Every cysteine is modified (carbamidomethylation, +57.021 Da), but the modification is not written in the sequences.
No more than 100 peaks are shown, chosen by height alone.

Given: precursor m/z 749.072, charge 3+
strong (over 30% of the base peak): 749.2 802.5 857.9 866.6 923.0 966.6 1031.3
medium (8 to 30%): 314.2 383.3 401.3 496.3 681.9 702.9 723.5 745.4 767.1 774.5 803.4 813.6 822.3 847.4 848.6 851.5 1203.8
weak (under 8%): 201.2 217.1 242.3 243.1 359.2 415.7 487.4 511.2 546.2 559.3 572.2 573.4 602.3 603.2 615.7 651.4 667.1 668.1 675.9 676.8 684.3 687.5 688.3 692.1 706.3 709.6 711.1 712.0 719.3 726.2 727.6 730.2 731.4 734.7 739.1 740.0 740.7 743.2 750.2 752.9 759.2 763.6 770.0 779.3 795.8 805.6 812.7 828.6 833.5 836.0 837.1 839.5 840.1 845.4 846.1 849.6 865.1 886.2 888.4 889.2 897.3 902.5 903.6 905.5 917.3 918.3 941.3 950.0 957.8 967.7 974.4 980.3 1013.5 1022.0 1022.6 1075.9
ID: ALESIQASLETEAKSKAELAR
P(correct): 0.99
PTMs: none; Calculated monoisotopic mass: 2244.1961 Da; Protein match: Myosin-1 (myo-1, P02567); Stretches of unproven order: A1-L2, T11-A13, A17-E18, L19-R21
What each peak is:
314.2	b3
359.2	y3
383.3	b4-18
401.3	b4
496.3	b5-18
559.3	y5
667.1	y12^2+
687.5	y6
723.5	y13^2+
767.1	y14^2+
774.5	y7
802.5	y15^2+
866.6	y16^2+
902.5	y8
923.0	y17^2+
957.8	y18-18^2+
966.6	y18^2+
1031.3	y19^2+
1203.8	y11

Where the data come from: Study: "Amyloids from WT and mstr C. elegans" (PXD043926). This one is from Caenorhabditis elegans. Conditions of this sample: strain: N2; genotype: wild type; material: whole worms; time: young adult; extract: amyloid enrichment (water-recovered, NaCl-precipitated insoluble fraction). Enzyme: trypsin. Fragmentation was carried out by HCD, with Orbitrap Fusion Lumos as the instrument. Fragment tolerance: 0.5 m/z.